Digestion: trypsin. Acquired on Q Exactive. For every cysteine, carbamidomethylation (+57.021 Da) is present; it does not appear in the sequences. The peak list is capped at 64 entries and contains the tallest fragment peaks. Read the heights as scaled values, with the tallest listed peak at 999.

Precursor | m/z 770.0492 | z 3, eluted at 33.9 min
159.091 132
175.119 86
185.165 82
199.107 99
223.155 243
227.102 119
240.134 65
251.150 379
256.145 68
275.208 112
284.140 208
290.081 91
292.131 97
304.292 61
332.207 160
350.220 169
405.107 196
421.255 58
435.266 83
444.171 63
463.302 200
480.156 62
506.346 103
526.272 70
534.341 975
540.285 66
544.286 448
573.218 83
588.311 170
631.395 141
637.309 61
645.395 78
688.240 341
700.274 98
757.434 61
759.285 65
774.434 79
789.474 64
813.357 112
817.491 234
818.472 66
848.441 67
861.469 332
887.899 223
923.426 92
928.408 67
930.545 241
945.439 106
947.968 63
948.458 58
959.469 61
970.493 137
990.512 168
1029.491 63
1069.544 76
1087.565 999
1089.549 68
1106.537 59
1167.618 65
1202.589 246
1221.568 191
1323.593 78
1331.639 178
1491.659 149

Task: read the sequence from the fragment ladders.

Taking the precursor at m/z 770.0492 with its charge of 3+, we get a neutral mass of 2307.126 Da.

Start at 19.018 (water plus a proton) and follow the y series from the C-terminus:
y2 275.208: +256.190 = perhaps K + K
y ion 645.395: +370.187 = a stretch of undetermined residues
y ion 774.434: +129.039 = E
y ion 861.469: +87.035 = S
y ion 990.512: +129.043 = E
y ion 1087.565: +97.053 = P
y ion 1202.589: +115.024 = D
y ion 1331.639: +129.050 = E
y ion 1491.659: +160.020 = C(+57.02)
From the final y ion to the whole peptide (MH+): 816.47 = a stretch of undetermined residues

b ladder, starting at 1.007 for a proton, read from the N-terminus:
b2 251.150: +250.143 = a gap that fits H + L/I (order open)
b3 350.220: +99.070 = V
b4 463.302: +113.082 = L/I
b5 534.341: +71.039 = A
b6 631.395: +97.054 = P
b ion 1106.537: +475.142 = a stretch of undetermined residues
b ion 1221.568: +115.031 = D

b 631.395 plus y 1491.659 differs from the neutral mass plus two protons by 186.09 = W

Result: [250.143 Da]VLAPWCEDPESE[370.187 Da][256.190 Da], incomplete where a mass is shown. L = Leu or Ile.

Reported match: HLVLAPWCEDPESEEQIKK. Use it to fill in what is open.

250.143 = HL (calculated 250.143)
370.187 = EQI (calculated 370.185)
256.190 = KK (calculated 256.190)
Total: 2307.121 Da calculated, 2307.126 Da from the precursor.

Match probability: 99%
Marked peaks: y2 275.208; y5 645.395; y6 774.434; y7 861.469; y8 990.512; y9 1087.565; y9^2 544.286; y10 1202.589; y11 1331.639; y12 1491.659; y14^2 887.899; y15^2 923.426; y17^2 1029.491; b2 251.150; b3 350.220; b4 463.302; b5 534.341; b6 631.395; b9 1106.537; b10 1221.568; y9-H2O 1069.544; b3-H2O 332.207; a2 223.155; a5 506.346; internal PE-CO 199.107; internal PE 227.102; internal PW-CO 256.145; internal PW 284.140; internal CE 290.081; internal CED 405.107; internal PWC 444.171; internal PWCED 688.240; immonium W 159.091